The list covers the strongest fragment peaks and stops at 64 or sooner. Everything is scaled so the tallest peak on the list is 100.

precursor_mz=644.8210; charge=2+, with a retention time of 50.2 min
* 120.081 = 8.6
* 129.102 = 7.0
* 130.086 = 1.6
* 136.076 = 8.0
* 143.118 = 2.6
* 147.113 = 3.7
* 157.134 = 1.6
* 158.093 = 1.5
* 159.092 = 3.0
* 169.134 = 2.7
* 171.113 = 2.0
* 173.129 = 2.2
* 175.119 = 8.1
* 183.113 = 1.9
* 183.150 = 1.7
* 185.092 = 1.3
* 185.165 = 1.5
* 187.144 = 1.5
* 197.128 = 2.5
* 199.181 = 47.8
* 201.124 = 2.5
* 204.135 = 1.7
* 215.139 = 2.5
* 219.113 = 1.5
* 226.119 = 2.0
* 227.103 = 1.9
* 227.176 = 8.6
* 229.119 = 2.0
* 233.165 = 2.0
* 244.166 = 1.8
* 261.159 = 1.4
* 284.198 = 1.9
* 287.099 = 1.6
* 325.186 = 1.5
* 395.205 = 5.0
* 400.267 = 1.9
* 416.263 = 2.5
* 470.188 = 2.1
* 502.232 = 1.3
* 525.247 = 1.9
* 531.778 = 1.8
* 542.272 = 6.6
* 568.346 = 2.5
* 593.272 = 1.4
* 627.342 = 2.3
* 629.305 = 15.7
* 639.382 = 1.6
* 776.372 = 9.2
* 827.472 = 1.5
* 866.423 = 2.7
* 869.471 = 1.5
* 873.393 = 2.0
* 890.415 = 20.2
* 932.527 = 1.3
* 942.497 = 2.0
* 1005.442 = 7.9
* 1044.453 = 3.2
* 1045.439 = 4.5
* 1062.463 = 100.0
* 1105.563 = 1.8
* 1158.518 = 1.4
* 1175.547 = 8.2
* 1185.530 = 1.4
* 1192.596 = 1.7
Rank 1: LIGN[Deamidated]NFSFGYR (very strong)
Modifications: deamidation on N4 | Elemental formula: C60H85N15O17 | Calculated monoisotopic mass: 1287.6248 Da | Error: +2.1 ppm | Intensity explained: 77% | Backbone bonds with an ion: 9 of 10 | Observed mass: 1287.627 Da
Peak labels: 120.081 [imm. F], 136.076 [imm. Y], 143.118 [int. IG-CO], 158.093 [y1-NH3+], 171.113 [int. IG], 175.119 [y1+], 199.181 [a2+], 227.176 [b2+], 284.198 [b3+], 287.099 [int. GN[Deamidated]N], 395.205 [y3+], 525.247 [y4-NH3+], 542.272 [y4+], 629.305 [y5+], 776.372 [y6+], 873.393 [y7-NH3+], 890.415 [y7+], 1005.442 [y8+], 1044.453 [y9-H2O+], 1045.439 [y9-NH3+], 1062.463 [y9+], 1158.518 [y10-NH3+], 1175.547 [y10+]

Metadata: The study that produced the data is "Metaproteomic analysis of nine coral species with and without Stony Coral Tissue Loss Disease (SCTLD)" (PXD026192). Peptides were produced with trypsin as the protease. Source instrument: Orbitrap Fusion Lumos.